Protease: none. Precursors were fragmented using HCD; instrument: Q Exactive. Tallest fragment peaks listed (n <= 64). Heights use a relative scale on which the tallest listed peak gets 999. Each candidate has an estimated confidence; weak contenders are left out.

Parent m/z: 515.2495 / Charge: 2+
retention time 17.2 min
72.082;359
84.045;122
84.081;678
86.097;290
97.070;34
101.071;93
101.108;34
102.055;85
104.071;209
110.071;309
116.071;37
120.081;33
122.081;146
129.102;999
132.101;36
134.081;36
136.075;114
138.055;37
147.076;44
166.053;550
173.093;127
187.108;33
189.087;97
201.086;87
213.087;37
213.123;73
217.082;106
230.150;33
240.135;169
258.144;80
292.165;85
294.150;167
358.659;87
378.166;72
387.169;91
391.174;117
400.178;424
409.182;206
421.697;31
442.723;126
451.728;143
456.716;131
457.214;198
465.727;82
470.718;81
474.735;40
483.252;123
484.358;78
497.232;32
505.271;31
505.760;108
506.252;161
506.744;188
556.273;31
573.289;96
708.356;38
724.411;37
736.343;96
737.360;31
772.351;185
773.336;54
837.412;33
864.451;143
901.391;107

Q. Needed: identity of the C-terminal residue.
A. M, that is, methionine.

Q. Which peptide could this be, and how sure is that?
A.
1. KESEVYKM(ox) (confidence 0.99)

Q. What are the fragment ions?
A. immonium V = 72.082; immonium E-H2O = 84.045; immonium K-NH3 = 84.081; a1 = 101.108; immonium E = 102.055; immonium Y = 136.075; y1 = 166.053; a2 = 230.150; b2-H2O = 240.135; b2 = 258.144; y2 = 294.150; y6-NH3++ = 378.166; y3 = 457.214; parent-CH4SO++ = 483.252; parent-H2O++ = 506.252; parent-NH3++ = 506.744; y4 = 556.273; b5 = 573.289; a6 = 708.356; b6 = 736.343; y6 = 772.351; b7 = 864.451; y7 = 901.391

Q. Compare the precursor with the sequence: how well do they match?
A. Calculated m/z: 515.2497; error: -0.4 ppm.